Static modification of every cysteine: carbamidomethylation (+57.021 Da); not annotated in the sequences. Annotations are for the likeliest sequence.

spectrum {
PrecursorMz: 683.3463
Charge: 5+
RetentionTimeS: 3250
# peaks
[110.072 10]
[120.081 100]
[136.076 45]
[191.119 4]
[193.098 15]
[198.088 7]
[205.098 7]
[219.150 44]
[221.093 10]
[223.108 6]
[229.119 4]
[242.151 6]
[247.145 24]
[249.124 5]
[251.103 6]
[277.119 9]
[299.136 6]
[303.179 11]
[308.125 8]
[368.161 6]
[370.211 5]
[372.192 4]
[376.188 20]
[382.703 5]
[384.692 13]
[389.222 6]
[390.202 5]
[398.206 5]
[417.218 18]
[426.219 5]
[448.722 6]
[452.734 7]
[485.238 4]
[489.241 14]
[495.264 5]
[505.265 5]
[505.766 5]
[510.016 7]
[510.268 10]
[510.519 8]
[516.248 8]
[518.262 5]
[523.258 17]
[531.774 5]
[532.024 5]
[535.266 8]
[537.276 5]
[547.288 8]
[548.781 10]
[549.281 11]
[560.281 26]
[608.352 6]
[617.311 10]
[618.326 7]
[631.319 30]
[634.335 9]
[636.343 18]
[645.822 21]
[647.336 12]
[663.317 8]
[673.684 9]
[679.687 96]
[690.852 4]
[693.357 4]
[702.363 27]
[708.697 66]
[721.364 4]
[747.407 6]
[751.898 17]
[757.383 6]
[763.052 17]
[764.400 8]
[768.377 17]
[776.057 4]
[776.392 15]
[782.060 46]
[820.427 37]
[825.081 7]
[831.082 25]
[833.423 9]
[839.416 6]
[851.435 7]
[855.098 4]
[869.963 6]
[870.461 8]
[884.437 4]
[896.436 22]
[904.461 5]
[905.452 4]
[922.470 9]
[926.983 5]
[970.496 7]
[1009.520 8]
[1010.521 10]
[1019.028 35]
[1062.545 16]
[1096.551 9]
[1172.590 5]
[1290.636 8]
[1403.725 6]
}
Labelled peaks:
| m/z | ion |
|---|---|
| 110.072 | immonium H |
| 120.081 | immonium F |
| 136.076 | immonium Y |
| 193.098 | internal GY-CO |
| 205.098 | internal FG |
| 219.150 | a2 |
| 221.093 | internal GY |
| 223.108 | internal YS-CO |
| 229.119 | internal VE |
| 242.151 | internal LQ |
| 247.145 | b2 |
| 249.124 | internal EF-CO |
| 251.103 | internal YS |
| 277.119 | internal EF |
| 299.136 | internal PSN |
| 303.179 | y3 |
| 308.125 | internal GYS |
| 368.161 | internal FGY |
| 372.192 | internal EFL-H2O |
| 376.188 | b3 |
| 384.692 | y8²⁺ |
| 389.222 | internal FLQ |
| 390.202 | internal EFL |
| 398.206 | internal PSNV |
| 448.722 | y10²⁺ |
| 489.241 | y5 |
| 495.264 | a4 |
| 505.265 | y11²⁺ |
| 505.766 | y11²⁺ iso1 |
| 518.262 | internal EFLQ |
| 523.258 | b4 |
| 535.266 | internal PSNVH |
| 547.288 | y17³⁺ |
| 548.781 | y12²⁺ |
| 549.281 | y12²⁺ iso1 |
| 560.281 | y6 |
| 617.311 | y13²⁺ |
| 618.326 | y19³⁺ |
| 631.319 | y7 |
| 634.335 | internal PSNVHV |
| 636.343 | b5 |
| 645.822 | y14²⁺ |
| 647.336 | y20³⁺ |
| 679.687 | y21³⁺ |
| 693.357 | y15-H2O²⁺ |
| 702.363 | y15²⁺ |
| 708.697 | y22³⁺ |
| 751.898 | y16²⁺ |
| 763.052 | y23³⁺ |
| 764.400 | b6 |
| 768.377 | y8 |
| 782.060 | y24³⁺ |
| 820.427 | y17²⁺ |
| 831.082 | y25³⁺ |
| 833.423 | b7-H2O |
| 839.416 | y9 |
| 851.435 | b7 |
| 869.963 | y18²⁺ |
| 870.461 | y18²⁺ iso1 |
| 896.436 | y10 |
| 904.461 | b8-H2O |
| 905.452 | b8-NH3 |
| 922.470 | b8 |
| 926.983 | y19²⁺ |
| 970.496 | y20²⁺ |
| 1009.520 | y11 |
| 1010.521 | y21-NH3²⁺ |
| 1019.028 | y21²⁺ |
| 1062.545 | y22²⁺ |
| 1096.551 | y12 |
| 1172.590 | y24²⁺ |
| 1290.636 | y14 |
| 1403.725 | y15 |
Leading candidate: FVEFLQSAFGYSPSNVHVIGHSLGAHAAGEAGR
Confidence in the match: very strong, 99%
Alternatives: none close
Modified residues: none
Formula: C154H226N44O45
Calculated mass: 3411.6749 Da
Bonds covered: 28 of 32
Protein: Pancreatic triacylglycerol lipase (PNLIP, P16233)
Protein positions: 148-180
Species: Homo sapiens
Stretches of unproven order: F1-V2, G29-E30, A31-R33

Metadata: Origin (species): Homo sapiens. Fragmentation by HCD.